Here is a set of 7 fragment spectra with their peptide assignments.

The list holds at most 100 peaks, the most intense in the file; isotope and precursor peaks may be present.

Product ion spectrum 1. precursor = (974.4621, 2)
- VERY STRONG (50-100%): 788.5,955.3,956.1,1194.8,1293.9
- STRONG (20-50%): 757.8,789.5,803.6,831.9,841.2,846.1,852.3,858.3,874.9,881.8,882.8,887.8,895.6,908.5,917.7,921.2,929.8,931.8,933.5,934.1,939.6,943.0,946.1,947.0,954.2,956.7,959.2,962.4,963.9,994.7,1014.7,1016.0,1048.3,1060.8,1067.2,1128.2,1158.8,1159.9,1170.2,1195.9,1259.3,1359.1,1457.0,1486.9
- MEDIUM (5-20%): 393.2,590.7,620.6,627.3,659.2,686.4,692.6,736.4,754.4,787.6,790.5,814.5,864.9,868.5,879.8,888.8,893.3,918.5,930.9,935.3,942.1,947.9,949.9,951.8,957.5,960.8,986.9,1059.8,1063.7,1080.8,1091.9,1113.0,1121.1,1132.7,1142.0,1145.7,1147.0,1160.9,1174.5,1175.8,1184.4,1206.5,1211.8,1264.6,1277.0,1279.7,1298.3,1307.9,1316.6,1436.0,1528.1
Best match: SLGYAYVNYNNVQDATR, 0.99
Fragment ions: 736.4 b7-H2O, 754.4 b7, 803.6 y7, 868.5 b8, 874.9 y15(2+), 917.7 y8, 918.5 y8 iso1, 1014.7 b9-NH3, 1080.8 y9, 1145.7 b10, 1194.8 y10, 1195.9 y10 iso1, 1293.9 y11, 1457.0 y12, 1486.9 b13, 1528.1 y13

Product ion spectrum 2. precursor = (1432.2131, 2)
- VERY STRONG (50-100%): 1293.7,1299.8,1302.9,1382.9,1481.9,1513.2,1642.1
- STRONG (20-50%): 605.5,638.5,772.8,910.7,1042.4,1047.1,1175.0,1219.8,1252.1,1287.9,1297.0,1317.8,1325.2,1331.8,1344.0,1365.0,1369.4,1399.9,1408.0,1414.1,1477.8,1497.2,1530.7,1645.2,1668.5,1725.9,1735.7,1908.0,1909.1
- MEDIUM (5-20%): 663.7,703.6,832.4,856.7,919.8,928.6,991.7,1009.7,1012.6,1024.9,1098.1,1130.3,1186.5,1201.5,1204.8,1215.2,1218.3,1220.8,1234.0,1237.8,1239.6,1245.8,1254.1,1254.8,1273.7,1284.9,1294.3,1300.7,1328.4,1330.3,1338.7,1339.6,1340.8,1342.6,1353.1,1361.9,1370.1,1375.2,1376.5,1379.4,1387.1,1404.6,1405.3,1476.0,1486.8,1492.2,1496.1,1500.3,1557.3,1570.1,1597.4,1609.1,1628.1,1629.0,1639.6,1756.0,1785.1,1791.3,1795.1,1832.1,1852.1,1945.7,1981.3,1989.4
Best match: DPDPVVFLENELLYGENFPVSSQVR, 0.90
Fragment ions: 605.5 b6-H2O, 772.8 y7, 919.8 y8, 1012.6 b9, 1219.8 y11, 1220.8 y11 iso1, 1237.8 b11-H2O, 1382.9 y12, 1481.9 b13, 1496.1 y13, 1609.1 y14, 1852.1 y16, 1981.3 y17

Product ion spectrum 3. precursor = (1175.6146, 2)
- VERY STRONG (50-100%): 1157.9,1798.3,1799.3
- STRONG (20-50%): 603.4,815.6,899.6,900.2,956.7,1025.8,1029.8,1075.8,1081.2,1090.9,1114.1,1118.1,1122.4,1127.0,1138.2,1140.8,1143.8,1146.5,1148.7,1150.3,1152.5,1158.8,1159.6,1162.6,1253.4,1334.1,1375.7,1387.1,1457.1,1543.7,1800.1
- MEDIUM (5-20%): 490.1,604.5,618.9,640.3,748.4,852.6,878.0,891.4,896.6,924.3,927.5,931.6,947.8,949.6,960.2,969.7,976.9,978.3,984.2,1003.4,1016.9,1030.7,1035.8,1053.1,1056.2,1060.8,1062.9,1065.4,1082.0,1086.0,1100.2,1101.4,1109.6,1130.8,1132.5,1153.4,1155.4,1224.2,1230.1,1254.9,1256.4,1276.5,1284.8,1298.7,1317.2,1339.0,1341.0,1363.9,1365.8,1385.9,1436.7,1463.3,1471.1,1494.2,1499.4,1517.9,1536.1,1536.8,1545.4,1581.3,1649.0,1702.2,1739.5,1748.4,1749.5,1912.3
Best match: YYILPDSLNLETLLVDDTPR, 0.90
Fragment ions: 603.4 y5, 604.5 y5 iso1, 815.6 y7, 852.6 b7, 899.6 y16(2+), 1029.8 y9, 1030.7 y9 iso1, 1062.9 b9-NH3, 1140.8 y10-H2O, 1158.8 y10, 1385.9 y12, 1536.1 b13, 1649.0 b14, 1798.3 y16, 1799.3 y16 iso1

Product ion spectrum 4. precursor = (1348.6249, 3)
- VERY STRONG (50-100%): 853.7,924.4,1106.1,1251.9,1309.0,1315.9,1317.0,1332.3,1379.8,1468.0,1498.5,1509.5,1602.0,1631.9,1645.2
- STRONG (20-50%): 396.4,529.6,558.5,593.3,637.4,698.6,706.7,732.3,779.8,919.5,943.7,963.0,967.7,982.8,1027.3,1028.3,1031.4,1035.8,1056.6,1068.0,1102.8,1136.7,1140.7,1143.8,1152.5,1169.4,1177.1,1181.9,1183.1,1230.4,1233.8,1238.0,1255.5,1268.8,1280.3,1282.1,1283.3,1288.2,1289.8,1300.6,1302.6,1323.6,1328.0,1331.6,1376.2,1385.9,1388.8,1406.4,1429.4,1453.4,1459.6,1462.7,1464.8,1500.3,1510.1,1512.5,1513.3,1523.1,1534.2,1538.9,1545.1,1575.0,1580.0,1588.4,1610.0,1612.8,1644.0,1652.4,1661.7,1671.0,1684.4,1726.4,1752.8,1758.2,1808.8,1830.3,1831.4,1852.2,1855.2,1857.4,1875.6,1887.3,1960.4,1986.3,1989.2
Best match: SLGQNPTEAELQDM(+15.99)INEVDADGNGTIDFAEFLSLM(+15.99)AR, 0.90
Fragment ions: 593.3 y5, 698.6 b7, 706.7 y6, 853.7 y7, 982.8 y8, 1035.8 y9-H2O, 1140.7 b11, 1268.8 b12, 1309.0 b25(2+), 1315.9 y11, 1317.0 y11 iso1, 1388.8 y25(2+), 1509.5 y27(2+), 1523.1 b29-H2O(2+), 1644.0 b15, 1726.4 b32(2+), 1758.2 y16, 1830.3 y33(2+), 1986.3 b18

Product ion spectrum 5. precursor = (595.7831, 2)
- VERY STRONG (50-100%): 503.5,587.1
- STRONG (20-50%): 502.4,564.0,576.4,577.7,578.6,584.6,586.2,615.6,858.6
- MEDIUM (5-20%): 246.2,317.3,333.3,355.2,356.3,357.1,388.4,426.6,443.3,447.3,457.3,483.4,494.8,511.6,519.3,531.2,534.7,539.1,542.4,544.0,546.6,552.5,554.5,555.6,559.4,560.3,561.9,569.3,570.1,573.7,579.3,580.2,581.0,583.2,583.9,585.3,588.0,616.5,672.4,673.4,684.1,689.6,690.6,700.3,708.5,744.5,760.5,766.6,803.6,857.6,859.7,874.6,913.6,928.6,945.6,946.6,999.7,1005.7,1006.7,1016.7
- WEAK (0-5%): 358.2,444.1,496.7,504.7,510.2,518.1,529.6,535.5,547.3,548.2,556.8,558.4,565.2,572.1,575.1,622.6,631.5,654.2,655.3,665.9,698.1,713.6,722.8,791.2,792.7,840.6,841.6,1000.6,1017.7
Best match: NAM(+15.99)NEINAAAR, 0.99
Fragment ions: 246.2 y2, 317.3 y3, 333.3 b3, 388.4 y4, 447.3 b4, 502.4 y5, 503.5 y9(2+), 539.1 y10(2+), 558.4 b5-H2O, 559.4 b5-NH3, 576.4 b5, 587.1 parent-H2O(2+), 615.6 y6, 616.5 y6 iso1, 672.4 b6-NH3, 673.4 b6-NH3 iso1, 689.6 b6, 744.5 y7, 803.6 b7, 840.6 y8-H2O, 841.6 y8-NH3, 857.6 b8-NH3, 858.6 y8, 859.7 y8 iso1, 874.6 b8, 928.6 b9-NH3, 945.6 b9, 946.6 b9 iso1, 999.7 b10-NH3, 1005.7 y9, 1006.7 y9 iso1, 1016.7 b10, 1017.7 b10 iso1

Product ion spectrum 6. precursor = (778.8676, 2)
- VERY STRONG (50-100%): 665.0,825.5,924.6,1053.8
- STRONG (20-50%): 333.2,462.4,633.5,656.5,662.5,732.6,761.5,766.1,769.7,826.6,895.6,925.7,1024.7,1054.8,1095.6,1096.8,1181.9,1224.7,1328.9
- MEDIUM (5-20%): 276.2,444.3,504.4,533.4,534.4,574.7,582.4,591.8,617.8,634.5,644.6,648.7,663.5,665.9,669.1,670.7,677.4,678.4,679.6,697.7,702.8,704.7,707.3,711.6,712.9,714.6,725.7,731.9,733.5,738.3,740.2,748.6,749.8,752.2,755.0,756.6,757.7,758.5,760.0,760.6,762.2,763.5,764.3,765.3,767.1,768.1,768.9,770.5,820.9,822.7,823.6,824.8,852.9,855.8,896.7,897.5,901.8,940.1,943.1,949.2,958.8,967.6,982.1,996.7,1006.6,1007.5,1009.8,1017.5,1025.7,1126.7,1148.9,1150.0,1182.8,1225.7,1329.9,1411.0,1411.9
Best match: DIFQEVYEAEWK, 0.99
Fragment ions: 462.4 y3, 504.4 b4, 533.4 y4, 534.4 y4 iso1, 633.5 b5, 634.5 b5 iso1, 644.6 y5-H2O, 662.5 y5, 663.5 y5 iso1, 665.0 y10(2+), 714.6 b6-H2O, 732.6 b6, 733.5 b6 iso1, 769.7 parent-H2O(2+), 825.5 y6, 826.6 y6 iso1, 895.6 b7, 896.7 b7 iso1, 924.6 y7, 925.7 y7 iso1, 996.7 a8, 1006.6 b8-H2O, 1024.7 b8, 1025.7 b8 iso1, 1053.8 y8, 1054.8 y8 iso1, 1095.6 b9, 1096.8 b9 iso1, 1224.7 b10, 1225.7 b10 iso1, 1328.9 y10, 1329.9 y10 iso1

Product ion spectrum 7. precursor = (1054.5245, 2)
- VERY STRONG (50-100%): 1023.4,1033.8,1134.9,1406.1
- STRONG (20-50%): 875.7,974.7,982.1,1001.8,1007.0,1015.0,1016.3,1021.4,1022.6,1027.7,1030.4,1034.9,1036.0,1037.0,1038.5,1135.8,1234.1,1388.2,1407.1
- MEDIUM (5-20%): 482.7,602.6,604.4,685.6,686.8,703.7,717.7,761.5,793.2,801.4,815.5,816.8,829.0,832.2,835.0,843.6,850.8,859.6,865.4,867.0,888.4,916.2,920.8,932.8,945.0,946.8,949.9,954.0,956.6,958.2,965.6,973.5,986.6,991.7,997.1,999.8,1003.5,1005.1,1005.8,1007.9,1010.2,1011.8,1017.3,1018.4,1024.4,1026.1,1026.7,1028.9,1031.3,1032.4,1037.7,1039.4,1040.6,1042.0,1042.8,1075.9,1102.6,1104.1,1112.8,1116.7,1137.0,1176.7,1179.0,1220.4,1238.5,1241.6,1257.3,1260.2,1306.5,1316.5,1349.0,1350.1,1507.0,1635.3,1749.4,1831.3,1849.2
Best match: M(+15.99)LVDDIGDVTTTNDGATILK, 0.90
Fragment ions: 602.6 y6, 685.6 b6-H2O, 703.7 b6 or y14(2+), 717.7 y7, 875.7 b8, 932.8 y9, 946.8 a9, 956.6 b9-H2O, 974.7 b9, 1033.8 y10, 1034.9 y10 iso1, 1075.9 b10, 1134.9 y11, 1135.8 y11 iso1, 1176.7 b11, 1234.1 y12, 1349.0 y13, 1406.1 y14, 1407.1 y14 iso1, 1507.0 b14, 1849.2 b18

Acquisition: The analysed material came from Selaginella moellendorffii. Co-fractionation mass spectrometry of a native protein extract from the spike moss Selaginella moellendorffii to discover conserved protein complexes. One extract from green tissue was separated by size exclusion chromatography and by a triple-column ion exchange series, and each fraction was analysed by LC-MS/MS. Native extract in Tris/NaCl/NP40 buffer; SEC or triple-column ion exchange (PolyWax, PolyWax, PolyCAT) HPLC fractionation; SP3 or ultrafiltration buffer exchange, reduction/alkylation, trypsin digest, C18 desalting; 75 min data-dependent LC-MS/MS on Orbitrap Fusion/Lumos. Proteolytic enzyme: trypsin. Mass spectrometer: Orbitrap Fusion Lumos. Expect fragment mass errors of up to 0.5 m/z.